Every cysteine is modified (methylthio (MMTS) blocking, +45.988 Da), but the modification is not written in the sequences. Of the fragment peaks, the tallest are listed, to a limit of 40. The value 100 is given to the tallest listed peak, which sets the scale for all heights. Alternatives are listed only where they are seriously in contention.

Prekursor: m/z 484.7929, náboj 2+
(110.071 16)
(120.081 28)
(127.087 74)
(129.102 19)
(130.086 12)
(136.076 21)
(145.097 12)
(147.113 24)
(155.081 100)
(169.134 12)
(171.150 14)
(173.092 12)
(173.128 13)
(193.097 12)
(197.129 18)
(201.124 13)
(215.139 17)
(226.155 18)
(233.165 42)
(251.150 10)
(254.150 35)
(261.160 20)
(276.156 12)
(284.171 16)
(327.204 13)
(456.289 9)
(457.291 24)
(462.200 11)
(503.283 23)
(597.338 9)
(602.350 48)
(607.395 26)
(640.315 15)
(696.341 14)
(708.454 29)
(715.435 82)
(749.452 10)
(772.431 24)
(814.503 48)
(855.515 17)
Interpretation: GPVLVNIEK [confident, 99%]
Mods: none
Molecular formula: C44H77N11O13
Theoretical neutral mass: 967.5702 Da
Matched intensity: 55%
Cleavages seen: 6 of 8
Observed mass: 967.571 Da
Fragment ions:
(110.071 16) <unknown>
(120.081 28) <unknown>
(127.087 74) <a2>
(129.102 19) <y1-H2O>
(130.086 12) <y1-NH3>
(136.076 21) <unknown>
(145.097 12) <unknown>
(147.113 24) <y1>
(155.081 100) <b2>
(169.134 12) <int(PV-CO)>
(171.150 14) <unknown>
(173.092 12) <unknown>
(173.128 13) <unknown>
(193.097 12) <unknown>
(197.129 18) <int(PV)>
(201.124 13) <unknown>
(215.139 17) <unknown>
(226.155 18) <a3>
(233.165 42) <unknown>
(251.150 10) <unknown>
(254.150 35) <b3>
(261.160 20) <unknown>
(276.156 12) <y2>
(284.171 16) <unknown>
(327.204 13) <int(LVN)>
(456.289 9) <unknown>
(457.291 24) <unknown>
(462.200 11) <unknown>
(503.283 23) <y4>
(597.338 9) <unknown>
(602.350 48) <y5>
(607.395 26) <unknown>
(640.315 15) <unknown>
(696.341 14) <unknown>
(708.454 29) <unknown>
(715.435 82) <y6>
(749.452 10) <unknown>
(772.431 24) <unknown>
(814.503 48) <y7>
(855.515 17) <unknown>

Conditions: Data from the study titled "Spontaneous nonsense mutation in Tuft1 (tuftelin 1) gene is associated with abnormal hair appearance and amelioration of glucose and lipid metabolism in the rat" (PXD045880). In terms of species, the sample is from Rattus norvegicus. Sample details: strain: BXH6 recombinant inbred; material: liver; genotype: Tuft1 nonsense mutant. Digestion protease: trypsin. Instrument used: Orbitrap Exploris 480. Fragmentation used: HCD.